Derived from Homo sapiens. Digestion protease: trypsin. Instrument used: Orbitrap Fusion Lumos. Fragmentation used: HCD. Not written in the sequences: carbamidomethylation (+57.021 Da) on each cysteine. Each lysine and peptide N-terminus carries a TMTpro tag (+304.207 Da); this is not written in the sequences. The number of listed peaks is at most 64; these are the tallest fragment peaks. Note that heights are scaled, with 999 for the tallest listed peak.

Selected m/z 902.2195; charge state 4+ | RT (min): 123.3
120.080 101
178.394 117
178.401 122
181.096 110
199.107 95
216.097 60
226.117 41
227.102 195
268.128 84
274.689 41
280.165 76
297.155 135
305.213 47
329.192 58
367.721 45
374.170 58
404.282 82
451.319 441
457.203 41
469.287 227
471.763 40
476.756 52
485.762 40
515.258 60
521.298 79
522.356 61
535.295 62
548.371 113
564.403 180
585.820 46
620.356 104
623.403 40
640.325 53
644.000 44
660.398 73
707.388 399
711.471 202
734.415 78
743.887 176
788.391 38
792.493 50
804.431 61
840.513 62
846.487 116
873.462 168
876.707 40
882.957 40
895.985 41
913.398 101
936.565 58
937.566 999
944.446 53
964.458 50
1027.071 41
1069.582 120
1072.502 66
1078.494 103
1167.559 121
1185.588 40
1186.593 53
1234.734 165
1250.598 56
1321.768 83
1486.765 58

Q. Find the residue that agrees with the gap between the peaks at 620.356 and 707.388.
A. Between the peaks lies a gap of 87.032, matching serine (S), for which the residue mass is 87.032.

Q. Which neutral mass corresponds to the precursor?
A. By the relation M = (m/z − 1.00728) × 4, M is 3604.849 Da.

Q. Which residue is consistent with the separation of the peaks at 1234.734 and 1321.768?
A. The peaks are 87.034 apart, matching serine (S) with residue mass 87.032.

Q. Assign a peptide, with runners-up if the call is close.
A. VSESPS[Phospho]PVTTNTPAQFASVSPTVPEFLK
ID confidence: 98%

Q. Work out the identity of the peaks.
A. [(120.08, "imm(F)"), (181.10, "int(TP-H2O)"), (199.11, "int(TP)"), (216.10, "int(TN)"), (227.10, "int(PE)"), (297.16, "int(PAQ)"), (305.21, "intact tag"), (374.17, "int(PEF)"), (404.28, "b1"), (451.32, "y1"), (469.29, "y5++"), (515.26, "int(PAQFA)"), (564.40, "y2"), (620.36, "b3"), (707.39, "b4"), (711.47, "y3"), (840.51, "y4"), (873.46, "b6-H3PO4"), (937.57, "y5"), (1069.58, "b8-H3PO4"), (1167.56, "b8"), (1234.73, "y8"), (1250.60, "b9-H2O"), (1321.77, "y9"), (1486.77, "b12-H3PO4")]

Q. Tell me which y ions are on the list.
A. y1, y2, y3, y4, y5, y8 and y9.

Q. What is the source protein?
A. Myocardin-related transcription factor B (MRTFB, Q9ULH7), residues 206 to 233.

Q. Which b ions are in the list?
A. b1, b3, b4 and b8.